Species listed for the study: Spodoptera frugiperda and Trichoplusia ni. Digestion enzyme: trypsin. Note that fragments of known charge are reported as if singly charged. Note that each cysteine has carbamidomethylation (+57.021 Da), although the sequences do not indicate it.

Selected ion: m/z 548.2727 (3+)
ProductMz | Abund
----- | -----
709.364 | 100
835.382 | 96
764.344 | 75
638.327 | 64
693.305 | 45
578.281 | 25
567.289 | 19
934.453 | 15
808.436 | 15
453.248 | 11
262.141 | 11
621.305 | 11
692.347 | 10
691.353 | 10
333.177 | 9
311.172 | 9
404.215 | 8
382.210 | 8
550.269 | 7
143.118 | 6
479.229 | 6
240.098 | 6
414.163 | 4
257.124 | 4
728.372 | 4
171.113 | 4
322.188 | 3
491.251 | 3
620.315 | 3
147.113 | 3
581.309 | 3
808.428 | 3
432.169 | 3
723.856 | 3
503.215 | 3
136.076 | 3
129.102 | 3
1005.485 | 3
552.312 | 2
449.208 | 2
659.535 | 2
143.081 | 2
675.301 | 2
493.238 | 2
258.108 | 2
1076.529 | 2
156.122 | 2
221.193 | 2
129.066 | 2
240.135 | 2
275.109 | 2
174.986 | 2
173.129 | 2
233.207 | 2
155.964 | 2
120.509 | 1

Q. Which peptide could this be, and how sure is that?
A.
#1 QQPAAAAAVAADSSAADK, 99%

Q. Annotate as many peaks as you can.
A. y1 +K 147.113, y2 +D 262.141, y3 +A 333.177, y4 +A 404.215, y5 +S 491.251, y6 +S 578.281, y7 +D 693.305, y8 +A 764.344, y9 +A 835.382, y10 +V 934.453, y11 +A 1005.485, y12 +A 1076.529, b2 +QQ 257.124, b6 567.289, b7 +A 638.327, b8 +A 709.364, b9 +V 808.428, y1-H2O 129.102, y7-H2O 675.301, b2-NH3 240.098, b5-NH3 479.229, b6-NH3 550.269, b7-H2O 620.315, b7-NH3 621.305, b8-H2O 691.353, b8-NH3 692.347, int. AA 143.081, int. AV-CO 143.118, int. AV 171.113, int. PAA 240.135, int. AAD 258.108, int. PAAA 311.172, int. PAAAA 382.210, int. PAAAAA 453.248

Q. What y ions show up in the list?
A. y1, y2, y3, y4, y5, y6, y7, y8, y9, y10, y11 and y12.

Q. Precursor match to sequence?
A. Since the calculated m/z is 548.2726, the error works out to +0.3 ppm.

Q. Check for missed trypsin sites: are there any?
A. Zero.

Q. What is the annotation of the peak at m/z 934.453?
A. Peak m/z 934.453 -> y10: the last 10 residues (VAADSSAADK), charge 1+.